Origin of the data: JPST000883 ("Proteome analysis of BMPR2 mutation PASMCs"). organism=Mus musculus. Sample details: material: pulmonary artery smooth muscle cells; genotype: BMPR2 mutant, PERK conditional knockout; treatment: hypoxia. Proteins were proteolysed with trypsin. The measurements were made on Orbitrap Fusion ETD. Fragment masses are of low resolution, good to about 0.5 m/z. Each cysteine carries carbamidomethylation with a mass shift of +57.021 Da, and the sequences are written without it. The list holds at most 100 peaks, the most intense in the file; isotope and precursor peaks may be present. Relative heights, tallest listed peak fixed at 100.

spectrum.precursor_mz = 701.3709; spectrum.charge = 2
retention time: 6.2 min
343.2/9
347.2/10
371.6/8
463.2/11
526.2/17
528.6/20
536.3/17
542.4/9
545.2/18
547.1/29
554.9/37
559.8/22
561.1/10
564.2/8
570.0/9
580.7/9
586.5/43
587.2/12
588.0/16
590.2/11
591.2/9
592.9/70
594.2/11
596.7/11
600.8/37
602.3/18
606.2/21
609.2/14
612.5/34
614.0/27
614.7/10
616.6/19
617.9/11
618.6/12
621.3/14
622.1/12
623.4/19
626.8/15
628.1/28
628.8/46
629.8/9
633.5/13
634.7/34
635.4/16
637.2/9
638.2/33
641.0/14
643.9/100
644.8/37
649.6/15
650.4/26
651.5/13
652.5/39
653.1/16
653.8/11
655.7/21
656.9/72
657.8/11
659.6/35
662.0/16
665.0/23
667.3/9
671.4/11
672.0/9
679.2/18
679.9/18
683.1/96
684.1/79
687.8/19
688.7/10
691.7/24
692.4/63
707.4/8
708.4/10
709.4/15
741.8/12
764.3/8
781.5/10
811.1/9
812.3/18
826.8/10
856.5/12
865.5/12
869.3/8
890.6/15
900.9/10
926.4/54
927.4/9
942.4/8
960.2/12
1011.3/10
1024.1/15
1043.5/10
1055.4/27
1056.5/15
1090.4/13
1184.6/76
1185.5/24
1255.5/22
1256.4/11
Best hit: LAKERQEAEEAK - secure, 99%
Calculated mass: 1400.7260 Da
Precursor mass error: +0.9 ppm
Backbone bonds with an ion: 6 of 11
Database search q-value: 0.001
Identified fragments: y3+ at 347.2; y5+ at 547.1; y8+ at 960.2; b8+ at 926.4; b9+ at 1055.4; b10+ at 1184.6; b10++ at 592.9; b11+ at 1255.5; y8-H2O+ at 942.4; b6-H2O+ at 708.4; b6-NH3+ at 709.4; parent-H2O++ at 692.4; b8+ 13C at 927.4; b9+ 13C at 1056.5; b10+ 13C at 1185.5; b11+ 13C at 1256.4